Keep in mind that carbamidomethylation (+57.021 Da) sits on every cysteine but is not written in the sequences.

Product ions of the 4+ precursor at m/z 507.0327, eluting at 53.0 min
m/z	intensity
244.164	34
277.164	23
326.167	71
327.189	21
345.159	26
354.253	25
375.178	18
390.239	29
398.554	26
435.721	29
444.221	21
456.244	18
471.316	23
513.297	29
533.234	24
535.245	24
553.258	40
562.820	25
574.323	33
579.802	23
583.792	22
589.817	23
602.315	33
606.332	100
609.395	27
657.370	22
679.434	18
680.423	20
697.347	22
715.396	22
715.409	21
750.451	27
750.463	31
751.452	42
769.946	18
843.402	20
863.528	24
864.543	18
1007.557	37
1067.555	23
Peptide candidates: {"YLIPDLVSTCLAAHVKPK": "probable"}
Elemental formula: C93H153N23O25S | Calculated mass: 2024.1129 Da | Precursor mass error: -5.5 ppm | Bonds covered: 8 of 17 | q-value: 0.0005 | Source protein: Imidazolonepropionase (NEF87_001146, A0ABY6HMX3) | Protein positions: 181-198 | Organism: Candidatus Lokiarchaeum | Order not fixed by the main ion series: Y1-I3, P4-D5, T9-L11, A13-K16, P17-K18
Peak annotations:
244.164	34	y2
277.164	23	n/a
326.167	71	n/a
327.189	21	n/a
345.159	26	int(CLA)
354.253	25	y3-H2O
375.178	18	n/a
390.239	29	b3
398.554	26	n/a
435.721	29	n/a
444.221	21	n/a
456.244	18	n/a
471.316	23	n/a
513.297	29	n/a
533.234	24	n/a
535.245	24	n/a
553.258	40	n/a
562.820	25	y10²⁺
574.323	33	a5
579.802	23	n/a
583.792	22	n/a
589.817	23	n/a
602.315	33	b5
606.332	100	y11²⁺
609.395	27	n/a
657.370	22	n/a
679.434	18	y6
680.423	20	n/a
697.347	22	n/a
715.396	22	n/a
715.409	21	b6
750.451	27	n/a
750.463	31	y7
751.452	42	n/a
769.946	18	n/a
843.402	20	n/a
863.528	24	n/a
864.543	18	n/a
1007.557	37	n/a
1067.555	23	n/a

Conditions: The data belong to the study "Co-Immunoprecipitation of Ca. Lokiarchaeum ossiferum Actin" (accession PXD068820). The sample material stems from Candidatus Lokiarchaeum ossiferum. Sample details: material: formaldehyde-crosslinked cell lysate; treatment: IgG beads (control); extract: immunoprecipitation, on-bead digest. Peptides were generated by digestion with trypsin. The data come from timsTOF HT.